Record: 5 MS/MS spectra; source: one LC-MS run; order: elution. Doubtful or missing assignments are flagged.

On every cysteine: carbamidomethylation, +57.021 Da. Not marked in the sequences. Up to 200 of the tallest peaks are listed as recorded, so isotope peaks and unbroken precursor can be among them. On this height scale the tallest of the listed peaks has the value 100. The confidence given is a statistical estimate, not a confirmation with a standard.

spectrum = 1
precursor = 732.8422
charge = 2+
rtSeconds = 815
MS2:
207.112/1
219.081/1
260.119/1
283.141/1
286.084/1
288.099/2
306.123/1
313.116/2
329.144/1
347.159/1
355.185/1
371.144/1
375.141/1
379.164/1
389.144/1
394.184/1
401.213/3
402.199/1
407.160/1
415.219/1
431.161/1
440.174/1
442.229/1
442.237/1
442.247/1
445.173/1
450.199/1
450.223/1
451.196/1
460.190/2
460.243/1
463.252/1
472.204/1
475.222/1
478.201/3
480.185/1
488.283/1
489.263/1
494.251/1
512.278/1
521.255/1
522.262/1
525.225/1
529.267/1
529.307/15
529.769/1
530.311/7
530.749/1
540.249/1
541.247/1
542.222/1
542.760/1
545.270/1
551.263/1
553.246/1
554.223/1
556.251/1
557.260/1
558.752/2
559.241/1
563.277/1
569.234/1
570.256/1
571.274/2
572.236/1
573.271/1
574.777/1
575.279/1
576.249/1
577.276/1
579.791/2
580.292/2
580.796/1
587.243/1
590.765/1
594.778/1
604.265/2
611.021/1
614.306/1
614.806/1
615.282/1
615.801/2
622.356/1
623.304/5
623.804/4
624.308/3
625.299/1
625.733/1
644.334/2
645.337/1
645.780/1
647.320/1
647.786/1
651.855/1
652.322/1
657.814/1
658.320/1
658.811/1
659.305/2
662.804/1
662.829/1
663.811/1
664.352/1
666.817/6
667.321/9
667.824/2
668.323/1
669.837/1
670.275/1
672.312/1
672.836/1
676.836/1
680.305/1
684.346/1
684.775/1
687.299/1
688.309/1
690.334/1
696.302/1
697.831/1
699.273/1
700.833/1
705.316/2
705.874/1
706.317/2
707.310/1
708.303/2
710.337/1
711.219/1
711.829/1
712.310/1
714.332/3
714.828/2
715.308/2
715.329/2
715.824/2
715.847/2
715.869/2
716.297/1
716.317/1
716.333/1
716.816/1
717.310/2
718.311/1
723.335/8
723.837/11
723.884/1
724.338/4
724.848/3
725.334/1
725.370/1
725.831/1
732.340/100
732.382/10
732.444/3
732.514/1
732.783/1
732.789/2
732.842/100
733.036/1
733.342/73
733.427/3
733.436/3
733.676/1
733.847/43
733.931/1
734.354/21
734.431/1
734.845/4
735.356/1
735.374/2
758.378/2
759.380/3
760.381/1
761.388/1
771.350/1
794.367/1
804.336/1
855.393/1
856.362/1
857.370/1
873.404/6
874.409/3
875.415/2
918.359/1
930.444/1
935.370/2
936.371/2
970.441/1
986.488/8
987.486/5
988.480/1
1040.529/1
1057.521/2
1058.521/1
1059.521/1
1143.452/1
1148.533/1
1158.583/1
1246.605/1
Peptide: MSSTALDNDPERK as its M+1 isotope (0.90)
Matched intensity: 39%
Cleavages seen: 9 of 12
Observed mass: 1463.670 Da (M+1 peak)
Annotated peaks: p++ = 732.340 | y4 = 529.307 | p-NH3++ = 723.837 | y12++ iso1 = 667.321 | p-H2O++ = 723.335 | y8 = 986.488 | y4 iso1 = 530.311 | y7 = 873.404 | y12++ = 666.817 | y11++ = 623.304 | y8 iso1 = 987.486 | p-NH3++ iso1 = 724.338 | y11++ iso1 = 623.804 | y11++ iso2 = 624.308 | y7 iso1 = 874.409 | b5 = 478.201 | y6 iso1 = 759.380 | b9 = 935.370 | y6 = 758.378 | y5 = 644.334 | y9 = 1057.521 | y12++ iso2 = 667.824 | y10++ iso1 = 580.292 | b7 = 706.317 | b5-H2O = 460.190 | b9 iso1 = 936.371 | y7 iso2 = 875.415 | y10++ = 579.791 | b3-H2O = 288.099 | y10-NH3++ = 571.274 | y11-H2O++ iso1 = 614.806 | y11-H2O++ = 614.306 | y5 iso1 = 645.337 | b4 = 407.160 | y6 iso2 = 760.381 | y9++ iso1 = 529.769 | y12++ iso3 = 668.323 | y10++ iso2 = 580.796 | b4-H2O = 389.144 | a5 = 450.199 | y7-NH3 iso1 = 857.370 | y9 iso1 = 1058.521 | y12-NH3++ = 658.320 | a4 = 379.164 | y4-NH3 = 512.278 | y9 iso2 = 1059.521 | y12-H2O++ = 657.814 | y9++ = 529.267 | b9-NH3 = 918.359 | y7-NH3 = 856.362 | b6-H2O = 573.271 | y6 iso3 = 761.388 | b2 = 219.081 | y7-H2O = 855.393 | b11-H2O = 1143.452 | y10 = 1158.583

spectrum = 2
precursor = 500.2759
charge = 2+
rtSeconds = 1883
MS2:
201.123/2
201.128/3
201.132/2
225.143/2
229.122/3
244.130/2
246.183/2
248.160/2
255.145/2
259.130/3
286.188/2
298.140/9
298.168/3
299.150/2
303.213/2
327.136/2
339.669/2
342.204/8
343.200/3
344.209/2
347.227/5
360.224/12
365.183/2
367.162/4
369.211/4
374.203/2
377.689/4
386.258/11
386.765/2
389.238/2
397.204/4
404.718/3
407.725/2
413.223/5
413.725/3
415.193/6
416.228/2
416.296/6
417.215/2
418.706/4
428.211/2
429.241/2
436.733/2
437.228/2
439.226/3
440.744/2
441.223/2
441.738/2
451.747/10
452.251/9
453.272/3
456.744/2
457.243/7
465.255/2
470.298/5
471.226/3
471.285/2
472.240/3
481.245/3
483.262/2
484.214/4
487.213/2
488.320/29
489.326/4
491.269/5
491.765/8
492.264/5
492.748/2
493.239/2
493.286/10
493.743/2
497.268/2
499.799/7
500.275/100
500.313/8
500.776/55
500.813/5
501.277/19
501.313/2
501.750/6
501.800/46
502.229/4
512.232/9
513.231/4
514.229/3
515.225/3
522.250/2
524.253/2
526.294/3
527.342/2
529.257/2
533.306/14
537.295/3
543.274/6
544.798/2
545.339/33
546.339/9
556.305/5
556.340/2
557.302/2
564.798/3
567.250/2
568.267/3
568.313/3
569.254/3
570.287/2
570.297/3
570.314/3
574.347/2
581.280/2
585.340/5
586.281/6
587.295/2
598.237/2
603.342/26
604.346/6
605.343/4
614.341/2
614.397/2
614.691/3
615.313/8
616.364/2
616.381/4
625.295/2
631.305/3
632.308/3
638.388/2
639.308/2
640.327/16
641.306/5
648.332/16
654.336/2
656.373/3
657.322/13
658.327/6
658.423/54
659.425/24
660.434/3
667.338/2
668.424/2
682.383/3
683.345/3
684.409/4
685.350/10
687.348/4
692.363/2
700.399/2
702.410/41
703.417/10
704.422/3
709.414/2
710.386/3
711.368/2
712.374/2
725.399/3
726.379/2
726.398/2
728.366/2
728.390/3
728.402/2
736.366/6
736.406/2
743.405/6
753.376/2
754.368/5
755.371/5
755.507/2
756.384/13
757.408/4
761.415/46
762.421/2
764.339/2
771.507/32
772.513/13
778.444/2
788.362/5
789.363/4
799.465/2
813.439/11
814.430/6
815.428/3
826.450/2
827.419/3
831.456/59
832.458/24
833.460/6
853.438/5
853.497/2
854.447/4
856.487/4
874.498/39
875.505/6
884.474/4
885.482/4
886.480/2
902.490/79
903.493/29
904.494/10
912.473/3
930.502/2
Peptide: EITAGNPGLK (0.80); alternatively other (0.20)
Observed mass: 998.537 Da
Annotated peaks: p++ = 500.275 | p++ iso1 = 500.776 | p++ iso2 = 501.277 | p-NH3++ = 491.765 | b6 = 586.281 | p-H2O++ = 491.269 | b9 = 853.438 | y6 = 585.340 | p-NH3++ iso1 = 492.264 | y8 = 757.408 | b9 iso1 = 854.447 | b4-H2O = 397.204 | y7 = 656.373 | b6-H2O = 568.267 | y6-NH3 = 568.313 | b7 = 683.345 | b5 = 472.240 | b6-NH3 = 569.254

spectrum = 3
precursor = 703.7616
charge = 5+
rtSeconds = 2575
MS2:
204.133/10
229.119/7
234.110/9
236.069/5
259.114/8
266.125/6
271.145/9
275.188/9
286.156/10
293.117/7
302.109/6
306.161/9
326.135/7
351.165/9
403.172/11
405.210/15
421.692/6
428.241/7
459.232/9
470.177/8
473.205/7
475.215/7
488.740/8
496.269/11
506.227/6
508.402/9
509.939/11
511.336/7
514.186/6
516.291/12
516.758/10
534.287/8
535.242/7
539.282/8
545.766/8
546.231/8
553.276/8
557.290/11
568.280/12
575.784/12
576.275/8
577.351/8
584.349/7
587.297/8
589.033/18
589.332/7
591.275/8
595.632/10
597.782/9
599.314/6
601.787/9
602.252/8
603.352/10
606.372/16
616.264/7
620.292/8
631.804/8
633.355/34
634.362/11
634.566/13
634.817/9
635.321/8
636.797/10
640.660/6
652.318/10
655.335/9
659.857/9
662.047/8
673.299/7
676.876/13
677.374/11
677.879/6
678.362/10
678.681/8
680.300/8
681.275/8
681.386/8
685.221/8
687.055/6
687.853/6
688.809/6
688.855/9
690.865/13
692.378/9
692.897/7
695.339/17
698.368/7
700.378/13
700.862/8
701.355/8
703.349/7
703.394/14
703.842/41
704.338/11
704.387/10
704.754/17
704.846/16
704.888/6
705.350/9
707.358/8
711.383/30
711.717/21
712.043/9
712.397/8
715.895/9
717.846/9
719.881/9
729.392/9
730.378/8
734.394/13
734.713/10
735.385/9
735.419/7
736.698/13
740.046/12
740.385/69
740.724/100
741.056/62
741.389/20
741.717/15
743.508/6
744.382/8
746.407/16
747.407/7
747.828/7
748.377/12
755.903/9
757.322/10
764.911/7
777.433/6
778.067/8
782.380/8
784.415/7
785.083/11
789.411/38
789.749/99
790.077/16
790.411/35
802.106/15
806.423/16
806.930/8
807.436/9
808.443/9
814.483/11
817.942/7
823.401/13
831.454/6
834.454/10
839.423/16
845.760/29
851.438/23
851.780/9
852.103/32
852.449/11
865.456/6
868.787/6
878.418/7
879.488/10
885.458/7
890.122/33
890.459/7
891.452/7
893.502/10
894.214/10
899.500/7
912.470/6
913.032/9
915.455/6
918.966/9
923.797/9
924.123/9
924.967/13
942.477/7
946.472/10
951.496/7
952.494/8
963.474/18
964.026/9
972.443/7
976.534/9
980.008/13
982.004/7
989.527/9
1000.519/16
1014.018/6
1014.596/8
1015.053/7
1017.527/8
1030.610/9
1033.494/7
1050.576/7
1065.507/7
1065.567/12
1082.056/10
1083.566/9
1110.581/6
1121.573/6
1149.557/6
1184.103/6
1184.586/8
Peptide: KYELVNTDWFSVLFRPSITQNHSLSFSGGGK (0.65); alternatively other (0.35)
Observed mass: 3513.772 Da
Annotated peaks: y21+++ iso1 = 740.724 | y22+++ iso1 = 789.749 | y21+++ = 740.385 | y21+++ iso2 = 741.056 | y22+++ = 789.411 | y22+++ iso3 = 790.411 | b5 = 633.355 | y20+++ = 711.383 | y23+++ = 851.438 | y20+++ iso1 = 711.717 | y21+++ iso3 = 741.389 | b8 = 963.474 | y22+++ iso2 = 790.077 | y9 = 839.423 | y5 = 405.210 | y8-H2O = 734.394 | b4-H2O = 516.291 | b5 iso1 = 634.362 | y2 = 204.133 | y19+++ = 678.362 | b6-H2O = 729.392 | b16-H2O++ = 989.527 | y23+++ iso1 = 851.780 | y11++ = 545.766 | y10++ = 488.740 | b4 = 534.287 | b6-NH3 = 730.378 | y18-H2O++ = 951.496 | y6-NH3 = 535.242 | y18+++ = 640.660 | b9 = 1149.557

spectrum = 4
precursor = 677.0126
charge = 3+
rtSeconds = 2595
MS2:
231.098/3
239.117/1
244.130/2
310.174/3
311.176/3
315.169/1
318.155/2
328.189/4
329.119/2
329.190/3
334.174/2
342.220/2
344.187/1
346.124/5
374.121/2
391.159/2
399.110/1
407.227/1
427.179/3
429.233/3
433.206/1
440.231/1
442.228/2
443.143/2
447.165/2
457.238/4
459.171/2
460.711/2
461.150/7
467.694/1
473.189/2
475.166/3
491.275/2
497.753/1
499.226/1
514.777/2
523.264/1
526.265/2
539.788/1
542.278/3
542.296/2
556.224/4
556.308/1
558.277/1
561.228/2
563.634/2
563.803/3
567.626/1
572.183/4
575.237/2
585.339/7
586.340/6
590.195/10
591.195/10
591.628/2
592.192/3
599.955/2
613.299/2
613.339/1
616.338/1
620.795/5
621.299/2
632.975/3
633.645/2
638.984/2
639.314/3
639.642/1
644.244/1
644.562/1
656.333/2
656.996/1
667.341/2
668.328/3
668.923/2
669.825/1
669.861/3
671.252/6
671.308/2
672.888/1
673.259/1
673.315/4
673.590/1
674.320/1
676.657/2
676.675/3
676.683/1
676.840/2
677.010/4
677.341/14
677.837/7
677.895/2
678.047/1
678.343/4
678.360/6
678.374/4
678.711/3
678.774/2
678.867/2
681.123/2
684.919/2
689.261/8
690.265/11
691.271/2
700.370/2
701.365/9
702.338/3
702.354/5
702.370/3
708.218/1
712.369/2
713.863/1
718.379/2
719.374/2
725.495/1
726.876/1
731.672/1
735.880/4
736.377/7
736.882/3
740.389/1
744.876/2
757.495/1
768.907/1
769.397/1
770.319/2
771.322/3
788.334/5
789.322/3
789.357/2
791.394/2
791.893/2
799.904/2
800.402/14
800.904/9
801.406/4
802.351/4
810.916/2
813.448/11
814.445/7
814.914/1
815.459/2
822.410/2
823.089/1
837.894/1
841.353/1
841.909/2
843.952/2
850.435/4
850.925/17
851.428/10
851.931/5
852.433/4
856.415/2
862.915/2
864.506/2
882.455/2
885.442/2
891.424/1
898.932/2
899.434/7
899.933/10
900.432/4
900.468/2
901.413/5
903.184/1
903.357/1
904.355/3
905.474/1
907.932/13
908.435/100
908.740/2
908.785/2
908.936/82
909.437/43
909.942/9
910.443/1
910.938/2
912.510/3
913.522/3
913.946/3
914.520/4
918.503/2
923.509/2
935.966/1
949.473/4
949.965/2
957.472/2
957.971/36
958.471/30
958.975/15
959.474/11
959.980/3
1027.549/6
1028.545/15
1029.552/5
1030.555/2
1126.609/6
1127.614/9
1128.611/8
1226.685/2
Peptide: none found
Observed mass: 2028.016 Da
A peptide near this m/z would explain some peaks: IVDTEDEVVDVLDKFYK (3+, m/z 676.34): y2 = 310.174 | b3 = 328.189 | b4 = 429.233 | b5 = 558.277 | y4 = 585.339 | y5 = 700.370 | b7 = 802.351 | y6 = 813.448 | b8 = 901.413 | y8 = 1027.549 | y9 = 1126.609

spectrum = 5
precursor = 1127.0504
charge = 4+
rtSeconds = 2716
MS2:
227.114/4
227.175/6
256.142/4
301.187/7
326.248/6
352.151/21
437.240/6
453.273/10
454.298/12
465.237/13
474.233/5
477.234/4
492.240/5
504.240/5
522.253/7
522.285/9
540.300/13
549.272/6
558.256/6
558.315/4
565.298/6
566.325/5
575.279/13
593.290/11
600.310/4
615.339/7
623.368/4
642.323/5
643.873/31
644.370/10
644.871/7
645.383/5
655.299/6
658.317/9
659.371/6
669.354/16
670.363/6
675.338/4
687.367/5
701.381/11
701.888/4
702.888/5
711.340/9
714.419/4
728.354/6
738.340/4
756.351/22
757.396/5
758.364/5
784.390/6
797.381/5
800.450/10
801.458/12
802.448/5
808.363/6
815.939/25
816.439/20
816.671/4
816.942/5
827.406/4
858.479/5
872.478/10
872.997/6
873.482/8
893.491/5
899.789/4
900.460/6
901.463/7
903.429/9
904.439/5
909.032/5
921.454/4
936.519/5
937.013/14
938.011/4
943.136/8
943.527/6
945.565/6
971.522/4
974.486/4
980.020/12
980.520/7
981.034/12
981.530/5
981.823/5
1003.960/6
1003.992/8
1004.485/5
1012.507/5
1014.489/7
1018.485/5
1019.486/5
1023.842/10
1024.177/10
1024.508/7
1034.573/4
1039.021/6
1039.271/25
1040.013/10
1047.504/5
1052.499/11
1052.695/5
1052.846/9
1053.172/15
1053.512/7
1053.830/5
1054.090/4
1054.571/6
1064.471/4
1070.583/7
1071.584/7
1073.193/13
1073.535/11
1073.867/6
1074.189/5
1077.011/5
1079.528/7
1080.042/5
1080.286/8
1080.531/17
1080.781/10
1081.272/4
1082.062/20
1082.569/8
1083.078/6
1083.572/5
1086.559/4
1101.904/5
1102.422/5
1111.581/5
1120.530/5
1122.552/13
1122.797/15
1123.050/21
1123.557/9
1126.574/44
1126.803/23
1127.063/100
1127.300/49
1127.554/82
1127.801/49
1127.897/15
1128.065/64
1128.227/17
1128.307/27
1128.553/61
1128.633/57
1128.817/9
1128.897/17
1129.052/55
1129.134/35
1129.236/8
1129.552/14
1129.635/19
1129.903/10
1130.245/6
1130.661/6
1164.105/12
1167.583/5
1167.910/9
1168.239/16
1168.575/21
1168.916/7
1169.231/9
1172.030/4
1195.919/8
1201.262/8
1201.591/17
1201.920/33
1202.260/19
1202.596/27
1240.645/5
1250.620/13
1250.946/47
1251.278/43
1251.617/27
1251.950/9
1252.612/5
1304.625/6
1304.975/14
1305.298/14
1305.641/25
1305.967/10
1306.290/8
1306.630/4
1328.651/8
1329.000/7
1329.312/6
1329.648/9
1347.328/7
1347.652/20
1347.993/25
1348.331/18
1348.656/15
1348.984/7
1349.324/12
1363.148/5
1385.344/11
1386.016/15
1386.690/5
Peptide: not identified
Observed mass: 4504.172 Da

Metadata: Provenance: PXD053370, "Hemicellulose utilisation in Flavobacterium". The sample is from Flavobacterium sp. F52. The sample: strain: DSM2064 (UW101); material: whole cells; medium: minimal A medium with glucose. The enzyme used for digestion was trypsin. These spectra were measured on Orbitrap Fusion.